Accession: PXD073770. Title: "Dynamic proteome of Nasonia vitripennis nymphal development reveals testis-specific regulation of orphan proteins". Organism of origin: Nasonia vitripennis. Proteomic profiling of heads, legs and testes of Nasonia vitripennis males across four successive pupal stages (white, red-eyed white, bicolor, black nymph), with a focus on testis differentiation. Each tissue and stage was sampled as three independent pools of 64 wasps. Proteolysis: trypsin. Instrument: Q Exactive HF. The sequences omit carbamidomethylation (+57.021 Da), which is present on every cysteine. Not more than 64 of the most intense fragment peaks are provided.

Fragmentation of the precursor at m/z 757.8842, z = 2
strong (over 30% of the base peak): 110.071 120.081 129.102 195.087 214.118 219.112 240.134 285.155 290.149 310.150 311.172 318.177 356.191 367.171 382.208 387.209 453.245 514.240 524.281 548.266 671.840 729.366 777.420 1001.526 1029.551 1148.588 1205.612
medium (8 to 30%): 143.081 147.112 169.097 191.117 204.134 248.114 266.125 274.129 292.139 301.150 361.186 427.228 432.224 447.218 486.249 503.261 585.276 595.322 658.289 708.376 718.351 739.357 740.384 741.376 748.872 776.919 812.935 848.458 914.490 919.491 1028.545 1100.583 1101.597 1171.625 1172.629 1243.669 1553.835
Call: ATHGFSGVPITENGK [99%]
Modified residues: none
Molecular formula: C66H103N19O22
Precursor mass error: +0.9 ppm
Explained intensity: 44%
Bond coverage: 11 of 14
Source protein: Inosine-5'-monophosphate dehydrogenase (A0A7M7T9R4)
Taxon: Nasonia vitripennis
Observed mass: 1513.754 Da
Residues the ladder does not order: A1-T2, V8-I10
Identified fragments:
mz,ion
110.071,imm H
120.081,imm F
129.102,y1-18
147.112,y1
195.087,int HG
204.134,y2
292.139,b3-18
301.150,y3-17
310.150,b3
318.177,y3
367.171,b4
447.218,y4
514.240,b5
548.266,y5
658.289,b7
671.840,y13^2
739.357,b8-18
740.384,y7-18
741.376,y7-17
748.872,parent-18^2
914.490,y9
1001.526,y10
1148.588,y11
1205.612,y12
Likely interfering peptide: FAAAAAAAAPAAAAAAPAAEKKEEK [z=3] - b2 219.112, b3 290.149, b4 361.186, b5 432.224, b6 503.261, y9 1029.551, y11 1171.625